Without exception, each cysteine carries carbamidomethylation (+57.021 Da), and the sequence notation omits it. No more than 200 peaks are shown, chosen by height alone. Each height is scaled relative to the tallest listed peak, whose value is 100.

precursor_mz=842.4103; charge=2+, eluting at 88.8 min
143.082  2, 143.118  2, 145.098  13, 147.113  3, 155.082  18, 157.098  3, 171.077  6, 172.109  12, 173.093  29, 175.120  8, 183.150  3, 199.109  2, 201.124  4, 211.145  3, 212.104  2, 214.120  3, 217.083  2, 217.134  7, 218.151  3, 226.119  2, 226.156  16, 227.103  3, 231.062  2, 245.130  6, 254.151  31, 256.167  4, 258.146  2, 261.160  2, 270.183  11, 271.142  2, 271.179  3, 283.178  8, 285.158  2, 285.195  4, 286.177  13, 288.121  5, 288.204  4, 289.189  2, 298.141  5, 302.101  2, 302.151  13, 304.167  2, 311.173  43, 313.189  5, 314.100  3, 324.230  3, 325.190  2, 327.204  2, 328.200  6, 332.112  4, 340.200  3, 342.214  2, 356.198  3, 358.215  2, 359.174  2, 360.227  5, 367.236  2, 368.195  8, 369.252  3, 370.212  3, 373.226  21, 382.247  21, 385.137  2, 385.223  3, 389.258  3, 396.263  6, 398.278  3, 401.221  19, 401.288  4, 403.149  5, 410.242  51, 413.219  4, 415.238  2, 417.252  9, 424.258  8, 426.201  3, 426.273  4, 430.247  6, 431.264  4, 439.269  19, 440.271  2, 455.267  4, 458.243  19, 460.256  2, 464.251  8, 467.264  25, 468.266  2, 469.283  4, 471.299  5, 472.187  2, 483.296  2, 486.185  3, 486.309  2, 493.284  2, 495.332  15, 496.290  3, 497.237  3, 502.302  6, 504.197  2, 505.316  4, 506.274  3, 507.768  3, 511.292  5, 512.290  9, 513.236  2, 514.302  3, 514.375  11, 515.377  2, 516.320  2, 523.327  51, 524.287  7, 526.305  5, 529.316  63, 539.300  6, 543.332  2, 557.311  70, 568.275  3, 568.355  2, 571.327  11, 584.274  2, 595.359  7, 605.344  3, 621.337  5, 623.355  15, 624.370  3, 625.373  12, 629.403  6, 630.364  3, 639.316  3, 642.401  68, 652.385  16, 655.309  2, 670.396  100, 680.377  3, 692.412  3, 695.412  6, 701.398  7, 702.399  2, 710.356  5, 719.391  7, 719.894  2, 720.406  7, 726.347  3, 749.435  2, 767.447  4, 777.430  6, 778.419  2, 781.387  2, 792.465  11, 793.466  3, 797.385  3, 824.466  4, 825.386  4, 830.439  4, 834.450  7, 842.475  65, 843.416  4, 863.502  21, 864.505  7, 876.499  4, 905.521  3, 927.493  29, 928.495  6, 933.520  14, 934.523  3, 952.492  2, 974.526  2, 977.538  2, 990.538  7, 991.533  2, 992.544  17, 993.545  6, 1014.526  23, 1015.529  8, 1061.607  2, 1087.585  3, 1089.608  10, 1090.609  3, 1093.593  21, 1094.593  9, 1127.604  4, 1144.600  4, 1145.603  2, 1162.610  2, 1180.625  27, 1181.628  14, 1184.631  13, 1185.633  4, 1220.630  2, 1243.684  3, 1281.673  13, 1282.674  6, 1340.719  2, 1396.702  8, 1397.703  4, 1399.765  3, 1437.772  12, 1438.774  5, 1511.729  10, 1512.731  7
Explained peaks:
mz,ion
173.093,b2
1180.625,y10
1093.593,y9
863.502,y7
155.082,b2-H2O
992.544,y8
1181.628,y10 isotope
145.098,a2
1281.673,y11
514.375,y4
792.465,y6
1511.729,y13
1094.593,y9 isotope
175.120,y1
1396.702,y12
864.505,y7 isotope
1512.731,y13 isotope
629.403,y5
993.545,y8 isotope
1282.674,y11 isotope
288.121,b3
403.149,b4
288.204,y2
1397.703,y12 isotope
401.288,y3
793.466,y6 isotope
271.179,y2-NH3
486.185,b5-H2O
974.526,y8-H2O
515.377,y4 isotope
1162.610,y10-H2O
385.137,b4-H2O
504.197,b5
Peptide: TAN[+0.9840]DTSTEAYN[+0.9840]LLLR, almost certain, 99%
Modifications: deamidation on N3 and deamidation on N11
Molecular formula: C71H114N18O29
Calculated monoisotopic mass: 1682.7999 Da
Precursor error: +3.6 ppm
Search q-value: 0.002
From protein: Laminin subunit gamma-1 (LAMC1, P11047)
Position in protein: 1203-1217
Organism: Homo sapiens

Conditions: Sample species: Homo sapiens. Sample conditions: material: decellularized lung tissue. The protease used was trypsin. Spectra were recorded on Orbitrap Fusion Lumos using HCD fragmentation.